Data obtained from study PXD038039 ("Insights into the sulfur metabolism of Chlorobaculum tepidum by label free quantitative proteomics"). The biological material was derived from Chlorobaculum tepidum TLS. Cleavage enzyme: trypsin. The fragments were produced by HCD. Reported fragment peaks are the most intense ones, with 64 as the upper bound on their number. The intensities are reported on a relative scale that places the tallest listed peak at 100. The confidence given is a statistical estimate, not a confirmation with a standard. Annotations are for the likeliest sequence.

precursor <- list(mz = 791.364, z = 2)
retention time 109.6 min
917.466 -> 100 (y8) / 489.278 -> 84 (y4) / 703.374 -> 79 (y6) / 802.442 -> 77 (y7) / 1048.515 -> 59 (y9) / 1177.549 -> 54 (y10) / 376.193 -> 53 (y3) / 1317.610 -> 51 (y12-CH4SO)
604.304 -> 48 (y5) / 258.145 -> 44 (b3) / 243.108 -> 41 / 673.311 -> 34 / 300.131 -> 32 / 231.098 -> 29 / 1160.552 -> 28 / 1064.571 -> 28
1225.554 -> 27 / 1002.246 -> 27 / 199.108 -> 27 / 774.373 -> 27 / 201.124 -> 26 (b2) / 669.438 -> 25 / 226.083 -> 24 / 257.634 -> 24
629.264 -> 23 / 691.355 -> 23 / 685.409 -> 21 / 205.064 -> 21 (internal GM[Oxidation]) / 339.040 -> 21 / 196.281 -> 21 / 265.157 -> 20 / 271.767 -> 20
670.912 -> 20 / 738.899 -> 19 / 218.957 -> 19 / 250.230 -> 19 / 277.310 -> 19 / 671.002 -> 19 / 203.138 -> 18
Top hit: SIGM[Oxidation]EMDVVDISNR, firm
Calculated mass: 1580.7174 Da; Matched intensity: 51%; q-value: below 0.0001; From protein: Transcriptional regulator (CT1002, Q8KDP3); Location: 79-92; Measured neutral mass: 1580.713 Da; Order taken from the database: S1-I2, S12-R14